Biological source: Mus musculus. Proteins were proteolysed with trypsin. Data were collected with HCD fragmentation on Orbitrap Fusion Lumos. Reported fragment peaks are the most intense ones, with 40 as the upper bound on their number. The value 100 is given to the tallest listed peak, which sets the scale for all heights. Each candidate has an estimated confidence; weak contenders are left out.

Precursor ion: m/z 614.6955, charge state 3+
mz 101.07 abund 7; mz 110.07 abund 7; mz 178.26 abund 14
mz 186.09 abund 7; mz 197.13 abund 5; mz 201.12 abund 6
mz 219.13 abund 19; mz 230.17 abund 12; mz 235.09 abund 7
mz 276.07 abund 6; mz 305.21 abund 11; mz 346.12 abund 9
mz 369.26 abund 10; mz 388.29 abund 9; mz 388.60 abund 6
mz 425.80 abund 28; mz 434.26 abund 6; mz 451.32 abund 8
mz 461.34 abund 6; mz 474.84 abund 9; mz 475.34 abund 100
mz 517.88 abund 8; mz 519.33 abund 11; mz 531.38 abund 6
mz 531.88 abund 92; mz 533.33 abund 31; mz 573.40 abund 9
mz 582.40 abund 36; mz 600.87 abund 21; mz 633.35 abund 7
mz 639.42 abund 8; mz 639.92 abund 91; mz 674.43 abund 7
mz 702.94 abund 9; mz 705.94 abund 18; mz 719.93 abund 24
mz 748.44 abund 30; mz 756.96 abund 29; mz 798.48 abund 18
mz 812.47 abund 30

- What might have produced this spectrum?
  [+304.2071]-K[+304.2071]IVITDC[+57.0215]GQLS (99%)

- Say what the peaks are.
  475.34 -> b3++, 531.88 -> b4++, 639.92 -> b6++, 582.40 -> b5++, 812.47 -> b9++, 748.44 -> b8++, 425.80 -> b2++, 719.93 -> b7++, 219.13 -> y2, 305.21 -> tag ion, 369.26 -> b1++, 346.12 -> internal C[+57.0215]GQ, 573.40 -> b5-H2O++, 186.09 -> internal GQ, 101.07 -> Imm-Q, 201.12 -> y2-H2O, 276.07 -> internal DC[+57.0215]

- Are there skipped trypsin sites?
  The number of missed sites is 1: after K1.

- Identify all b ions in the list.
  b1, b2, b3, b4, b5, b6, b7, b8 and b9.